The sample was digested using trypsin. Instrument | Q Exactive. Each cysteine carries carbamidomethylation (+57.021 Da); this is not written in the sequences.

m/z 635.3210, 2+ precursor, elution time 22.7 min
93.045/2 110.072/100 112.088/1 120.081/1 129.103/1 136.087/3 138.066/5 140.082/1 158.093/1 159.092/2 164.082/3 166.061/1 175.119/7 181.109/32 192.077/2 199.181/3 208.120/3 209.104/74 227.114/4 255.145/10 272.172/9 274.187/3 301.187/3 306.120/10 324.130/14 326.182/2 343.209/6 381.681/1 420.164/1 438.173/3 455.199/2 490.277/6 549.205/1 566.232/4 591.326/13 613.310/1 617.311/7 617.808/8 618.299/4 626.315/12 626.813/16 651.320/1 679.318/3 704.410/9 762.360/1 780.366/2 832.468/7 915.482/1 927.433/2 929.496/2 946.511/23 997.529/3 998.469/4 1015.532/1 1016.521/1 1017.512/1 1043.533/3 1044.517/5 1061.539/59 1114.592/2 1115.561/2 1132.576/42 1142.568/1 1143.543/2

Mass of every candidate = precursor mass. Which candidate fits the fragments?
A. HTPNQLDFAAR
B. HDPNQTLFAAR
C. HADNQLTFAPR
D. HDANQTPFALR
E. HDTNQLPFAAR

Answer: C
Counting the matched b and y ions gives 2 for A, 3 for B, 18 for C, 9 for D and 3 for E.

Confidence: 99%
Interpreted peaks:
  110.072 imm. H
  112.088 imm. R-NH3
  120.081 imm. F
  158.093 y1-NH3
  175.119 y1
  181.109 a2
  209.104 b2
  255.145 y2-NH3
  272.172 y2
  306.120 b3-H2O
  324.130 b3
  326.182 y3-NH3
  343.209 y3
  381.681 b7-H2O 2+
  420.164 b4-H2O
  438.173 b4
  490.277 y4
  549.205 b5-NH3
  566.232 b5
  591.326 y5
  626.315 precursor-H2O 2+
  626.813 precursor-NH3 2+
  651.320 a6
  679.318 b6
  704.410 y6
  762.360 b7-H2O
  780.366 b7
  832.468 y7
  927.433 b8
  946.511 y8
  998.469 b9
  1043.533 y9-H2O
  1044.517 y9-NH3
  1061.539 y9
  1132.576 y10